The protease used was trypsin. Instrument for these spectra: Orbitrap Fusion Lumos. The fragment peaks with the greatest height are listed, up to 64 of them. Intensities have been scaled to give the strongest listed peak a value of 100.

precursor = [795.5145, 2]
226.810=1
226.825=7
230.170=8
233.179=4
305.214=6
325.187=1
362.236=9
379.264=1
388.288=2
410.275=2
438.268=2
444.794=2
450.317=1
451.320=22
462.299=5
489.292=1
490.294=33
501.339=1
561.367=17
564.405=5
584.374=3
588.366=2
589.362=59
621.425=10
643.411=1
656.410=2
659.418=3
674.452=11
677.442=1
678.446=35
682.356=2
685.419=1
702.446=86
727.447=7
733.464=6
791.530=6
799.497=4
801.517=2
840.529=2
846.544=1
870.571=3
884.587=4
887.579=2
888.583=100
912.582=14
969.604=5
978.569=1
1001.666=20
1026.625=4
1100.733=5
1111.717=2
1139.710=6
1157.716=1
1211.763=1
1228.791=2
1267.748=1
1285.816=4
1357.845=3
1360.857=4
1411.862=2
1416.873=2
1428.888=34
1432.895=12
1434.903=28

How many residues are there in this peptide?
Residues: 10.

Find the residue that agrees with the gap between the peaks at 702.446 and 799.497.
Peak-to-peak difference 97.051; matches proline (P), residue mass 97.053.

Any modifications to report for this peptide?
Yes. Mods: a TMTpro tag on the N-terminus and a TMTpro tag on K10.

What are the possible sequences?
[TMTpro]-GQVLPIGGLK[TMTpro]
How sure: almost certain, 99%

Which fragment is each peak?
y1 at 451.32, y2 at 564.41, y3 at 621.43, y4 at 678.45, y5 at 791.53, y6 at 888.58, y6^2 at 444.79, y7 at 1001.67, y7^2 at 501.34, y8 at 1100.73, y9 at 1228.79, b1 at 362.24, b2 at 490.29, b3 at 589.36, b4 at 702.45, b5 at 799.50, b6 at 912.58, b7 at 969.60, b8 at 1026.63, b9 at 1139.71, y9-NH3 at 1211.76, b4-NH3 at 685.42, a2 at 462.30, a3 at 561.37, a4 at 674.45, a6 at 884.59, a9 at 1111.72, int. PIGG at 325.19, int. QVLP at 438.27, tag ion at 305.21